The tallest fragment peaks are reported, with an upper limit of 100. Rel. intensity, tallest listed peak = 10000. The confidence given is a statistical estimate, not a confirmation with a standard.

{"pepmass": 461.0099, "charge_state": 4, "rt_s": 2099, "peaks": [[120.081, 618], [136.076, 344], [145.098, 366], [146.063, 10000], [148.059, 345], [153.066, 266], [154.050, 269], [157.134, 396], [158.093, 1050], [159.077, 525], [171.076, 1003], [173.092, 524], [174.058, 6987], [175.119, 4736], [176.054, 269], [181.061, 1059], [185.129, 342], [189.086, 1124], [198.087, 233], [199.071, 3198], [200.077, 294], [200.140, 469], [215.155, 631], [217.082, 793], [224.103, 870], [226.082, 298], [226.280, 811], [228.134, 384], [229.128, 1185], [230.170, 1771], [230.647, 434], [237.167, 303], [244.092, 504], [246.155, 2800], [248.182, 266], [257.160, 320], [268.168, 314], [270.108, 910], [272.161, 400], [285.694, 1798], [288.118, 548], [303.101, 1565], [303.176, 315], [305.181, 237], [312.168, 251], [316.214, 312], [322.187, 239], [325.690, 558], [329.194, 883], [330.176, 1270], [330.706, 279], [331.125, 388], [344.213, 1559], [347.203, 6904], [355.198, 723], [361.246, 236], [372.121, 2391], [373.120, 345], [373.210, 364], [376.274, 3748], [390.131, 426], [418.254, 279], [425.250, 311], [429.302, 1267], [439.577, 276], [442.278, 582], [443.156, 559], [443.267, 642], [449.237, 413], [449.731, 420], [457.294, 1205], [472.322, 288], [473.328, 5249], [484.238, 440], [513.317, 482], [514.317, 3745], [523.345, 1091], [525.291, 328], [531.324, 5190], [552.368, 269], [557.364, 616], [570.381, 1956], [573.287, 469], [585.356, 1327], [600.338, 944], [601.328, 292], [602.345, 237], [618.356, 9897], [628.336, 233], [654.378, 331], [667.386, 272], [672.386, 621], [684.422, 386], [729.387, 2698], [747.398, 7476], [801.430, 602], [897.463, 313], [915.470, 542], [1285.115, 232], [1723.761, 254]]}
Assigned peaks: {"228.134": "int. GIG", "230.170": "whole tag", "237.167": "y2++", "270.108": "int. ASE-H2O", "285.694": "y3++", "288.118": "int. ASE", "316.214": "a2", "331.125": "int. SEN", "344.213": "b2", "376.274": "y1", "429.302": "a3", "457.294": "b3", "473.328": "y2", "514.317": "b4", "552.368": "y3-H2O", "557.364": "a5", "570.381": "y3", "585.356": "b5", "654.378": "b6-H2O", "672.386": "b6", "684.422": "y4", "801.430": "b7", "897.463": "b8-H2O", "915.470": "b8"}
ID: [+229.1629]-GGIGASENLENPPK[+229.1629] [near certain, 99%]
Mods: a TMT 6/10/11-plex tag on the N-terminus and a TMT 6/10/11-plex tag on K14 | Molecular formula: C74[13C]8H135N19[15N]2O26 | Calculated monoisotopic mass: 1840.0096 Da | Precursor error: +0.5 ppm | Protein match: Protein transport protein Sec16A (SEC16A, O15027) | Residues: 783-796 | Taxon: Homo sapiens | Order taken from the database: G1-G2, L9-E10

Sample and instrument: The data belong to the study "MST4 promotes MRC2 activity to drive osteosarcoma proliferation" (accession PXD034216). Sample organism: Homo sapiens. The peptides come from proteins digested with trypsin. Run on Orbitrap Fusion, fragmented with HCD.